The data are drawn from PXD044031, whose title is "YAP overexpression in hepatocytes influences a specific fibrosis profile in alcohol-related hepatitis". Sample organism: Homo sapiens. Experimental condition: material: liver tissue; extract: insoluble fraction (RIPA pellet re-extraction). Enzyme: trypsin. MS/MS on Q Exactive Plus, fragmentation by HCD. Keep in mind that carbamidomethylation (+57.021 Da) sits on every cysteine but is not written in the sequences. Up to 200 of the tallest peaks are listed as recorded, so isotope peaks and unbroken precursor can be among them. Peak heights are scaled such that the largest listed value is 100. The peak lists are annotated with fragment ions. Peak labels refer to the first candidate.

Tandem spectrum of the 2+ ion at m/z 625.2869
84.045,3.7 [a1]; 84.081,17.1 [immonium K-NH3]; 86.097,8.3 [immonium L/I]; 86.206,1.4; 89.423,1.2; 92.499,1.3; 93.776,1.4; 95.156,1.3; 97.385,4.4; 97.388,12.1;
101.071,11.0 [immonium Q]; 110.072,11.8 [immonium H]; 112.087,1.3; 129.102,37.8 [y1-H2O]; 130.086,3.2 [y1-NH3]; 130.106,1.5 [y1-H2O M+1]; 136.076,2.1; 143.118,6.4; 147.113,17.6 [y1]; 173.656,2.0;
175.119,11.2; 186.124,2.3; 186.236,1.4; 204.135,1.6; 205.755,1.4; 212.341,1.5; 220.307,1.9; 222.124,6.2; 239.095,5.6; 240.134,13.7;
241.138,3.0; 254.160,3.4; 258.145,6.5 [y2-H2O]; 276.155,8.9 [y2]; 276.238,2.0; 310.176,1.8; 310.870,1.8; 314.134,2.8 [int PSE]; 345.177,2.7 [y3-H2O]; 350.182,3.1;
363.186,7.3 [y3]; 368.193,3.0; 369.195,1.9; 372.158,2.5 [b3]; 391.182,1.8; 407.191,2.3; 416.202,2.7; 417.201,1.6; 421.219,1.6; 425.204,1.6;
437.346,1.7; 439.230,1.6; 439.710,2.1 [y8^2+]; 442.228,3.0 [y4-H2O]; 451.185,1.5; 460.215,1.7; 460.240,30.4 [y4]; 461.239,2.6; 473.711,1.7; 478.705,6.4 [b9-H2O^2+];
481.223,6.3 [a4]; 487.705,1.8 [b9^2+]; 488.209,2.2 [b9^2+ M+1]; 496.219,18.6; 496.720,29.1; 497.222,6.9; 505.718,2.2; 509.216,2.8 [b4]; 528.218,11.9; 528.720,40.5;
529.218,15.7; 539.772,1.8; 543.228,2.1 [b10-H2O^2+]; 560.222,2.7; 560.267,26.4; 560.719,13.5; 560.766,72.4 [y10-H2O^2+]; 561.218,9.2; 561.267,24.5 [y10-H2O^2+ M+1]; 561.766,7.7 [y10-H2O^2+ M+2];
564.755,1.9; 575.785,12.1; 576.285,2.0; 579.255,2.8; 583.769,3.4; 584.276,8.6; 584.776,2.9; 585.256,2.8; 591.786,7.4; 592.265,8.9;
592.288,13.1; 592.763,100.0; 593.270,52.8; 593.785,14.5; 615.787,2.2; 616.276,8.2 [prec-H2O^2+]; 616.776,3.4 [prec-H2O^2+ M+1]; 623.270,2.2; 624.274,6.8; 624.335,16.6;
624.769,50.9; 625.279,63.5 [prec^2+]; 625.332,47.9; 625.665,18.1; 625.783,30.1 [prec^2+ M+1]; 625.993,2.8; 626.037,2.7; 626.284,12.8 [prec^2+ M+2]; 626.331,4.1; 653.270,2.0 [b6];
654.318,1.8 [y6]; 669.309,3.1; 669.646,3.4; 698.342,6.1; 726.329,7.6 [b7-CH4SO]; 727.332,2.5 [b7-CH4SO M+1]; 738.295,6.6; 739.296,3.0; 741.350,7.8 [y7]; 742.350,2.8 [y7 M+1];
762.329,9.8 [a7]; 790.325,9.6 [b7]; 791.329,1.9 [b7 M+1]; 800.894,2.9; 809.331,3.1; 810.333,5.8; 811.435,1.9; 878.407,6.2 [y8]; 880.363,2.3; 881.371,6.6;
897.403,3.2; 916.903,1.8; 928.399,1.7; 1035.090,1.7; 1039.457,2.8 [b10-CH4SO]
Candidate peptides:
1. [Gln->pyro-Glu]-QLM[Oxidation]HSGHPSEK | 99%
Elemental formula: C52H80N16O18S | Calculated mass: 1248.5557 Da | Precursor mass error: +2.8 ppm | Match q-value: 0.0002 | Protein: Spectrin beta chain, non-erythrocytic 1 (SPTBN1, Q01082) | Protein positions: 914-924 | Precursor neutral mass: 1248.559 Da